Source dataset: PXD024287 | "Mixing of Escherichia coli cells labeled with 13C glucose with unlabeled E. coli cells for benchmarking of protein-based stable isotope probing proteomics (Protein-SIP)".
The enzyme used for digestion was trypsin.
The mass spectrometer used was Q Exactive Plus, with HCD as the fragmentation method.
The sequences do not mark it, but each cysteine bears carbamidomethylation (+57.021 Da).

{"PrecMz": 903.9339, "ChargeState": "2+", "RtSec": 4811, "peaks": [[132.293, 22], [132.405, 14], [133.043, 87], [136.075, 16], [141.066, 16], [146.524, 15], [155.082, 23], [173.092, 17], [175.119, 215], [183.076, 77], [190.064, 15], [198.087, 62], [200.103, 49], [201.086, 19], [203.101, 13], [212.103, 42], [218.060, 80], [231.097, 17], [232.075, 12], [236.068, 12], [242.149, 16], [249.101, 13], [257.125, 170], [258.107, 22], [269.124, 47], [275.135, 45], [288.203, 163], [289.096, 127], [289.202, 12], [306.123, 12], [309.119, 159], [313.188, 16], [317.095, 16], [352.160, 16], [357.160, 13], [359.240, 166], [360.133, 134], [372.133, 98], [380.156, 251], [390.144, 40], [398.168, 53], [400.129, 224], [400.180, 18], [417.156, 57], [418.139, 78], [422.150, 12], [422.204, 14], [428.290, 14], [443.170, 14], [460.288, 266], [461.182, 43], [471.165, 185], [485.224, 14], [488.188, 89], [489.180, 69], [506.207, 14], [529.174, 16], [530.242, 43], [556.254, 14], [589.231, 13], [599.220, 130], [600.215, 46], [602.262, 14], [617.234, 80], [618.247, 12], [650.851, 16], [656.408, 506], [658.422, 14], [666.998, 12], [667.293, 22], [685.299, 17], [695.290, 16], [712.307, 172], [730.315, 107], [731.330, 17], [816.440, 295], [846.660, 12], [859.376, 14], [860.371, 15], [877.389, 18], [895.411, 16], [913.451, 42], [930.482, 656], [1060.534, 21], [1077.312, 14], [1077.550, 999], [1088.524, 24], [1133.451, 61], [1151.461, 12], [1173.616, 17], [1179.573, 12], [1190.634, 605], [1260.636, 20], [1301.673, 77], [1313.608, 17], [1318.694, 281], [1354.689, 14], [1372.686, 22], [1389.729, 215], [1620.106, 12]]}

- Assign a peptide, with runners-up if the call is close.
  EAGCAQLFNCPVTAIR (almost certain, 99%)

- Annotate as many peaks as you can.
  175.119  y1 +R
288.203  y2 +I
359.240  y3 +A
460.288  y4 +T
656.408  y6 +PV
816.440  y7 +C
930.482  y8 +N
1077.550  y9 +F
1190.634  y10 +L
1318.694  y11 +Q
1389.729  y12 +A
201.086  b2 +EA
258.107  b3 +G
418.139  b4 +C
489.180  b5 +A
617.234  b6 +Q
730.315  b7 +L
877.389  b8 +F
1151.461  b10 +NC
913.451  y8-NH3
1173.616  y10-NH3
1301.673  y11-NH3
650.851  y11-H2O^2+
183.076  b2-H2O
400.129  b4-H2O
471.165  b5-H2O
599.220  b6-H2O
712.307  b7-H2O
859.376  b8-H2O
1133.451  b10-H2O
173.092  a2
390.144  a4
461.182  a5
190.064  GC-CO internal
200.103  AQ internal
218.060  GC internal
232.075  CA internal
242.149  QL internal
289.096  AGC internal
313.188  AQL internal
357.160  CPV internal
360.133  CAQ internal
372.133  NCP internal
417.156  GCAQ internal
422.150  FNC internal
133.043  Imm-C(cam)

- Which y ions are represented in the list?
  y1, y2, y3, y4, y6, y7, y8, y9, y10, y11 and y12.